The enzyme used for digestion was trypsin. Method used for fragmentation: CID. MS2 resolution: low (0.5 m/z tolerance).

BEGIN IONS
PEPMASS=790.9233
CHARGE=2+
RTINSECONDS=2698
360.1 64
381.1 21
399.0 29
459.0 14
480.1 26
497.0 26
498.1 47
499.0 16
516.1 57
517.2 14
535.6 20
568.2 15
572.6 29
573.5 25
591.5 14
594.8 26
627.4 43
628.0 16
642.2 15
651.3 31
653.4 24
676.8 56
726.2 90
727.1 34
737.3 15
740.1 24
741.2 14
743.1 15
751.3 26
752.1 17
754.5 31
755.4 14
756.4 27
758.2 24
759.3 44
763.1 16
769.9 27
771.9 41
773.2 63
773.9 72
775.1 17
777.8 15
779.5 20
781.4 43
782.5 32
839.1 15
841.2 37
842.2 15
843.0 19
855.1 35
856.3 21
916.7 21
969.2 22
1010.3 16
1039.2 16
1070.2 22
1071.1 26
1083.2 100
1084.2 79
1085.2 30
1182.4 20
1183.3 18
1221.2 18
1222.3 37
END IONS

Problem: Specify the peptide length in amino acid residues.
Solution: Peptide length = 15 residues.

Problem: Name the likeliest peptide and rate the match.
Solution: EVVAVNQDPLGVQGR, firm, 99%

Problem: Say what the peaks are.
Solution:
y3	360.1
y4	459.0
y5	516.1
y7	726.2
y8	841.2
y9	969.2
y10	1083.2
y11	1182.4
y12++	627.4
y13++	676.8
b4	399.0
b5	498.1
b7	740.1
b8	855.1
b4-H2O	381.1
b5-H2O	480.1
parent-H2O++	781.4
b5 isotope	499.0
y5 isotope	517.2
y7 isotope	727.1
b7 isotope	741.2
y8 isotope	842.2
b8 isotope	856.3
y10 isotope	1084.2
y11 isotope	1183.3

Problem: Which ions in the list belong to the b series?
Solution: b4, b5, b7 and b8.

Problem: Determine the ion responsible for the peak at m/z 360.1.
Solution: The identity of the m/z 360.1 peak is y3: the last 3 residues (QGR), charge 1+.

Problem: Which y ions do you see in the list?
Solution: y3, y4, y5, y7, y8, y9, y10, y11, y12 and y13.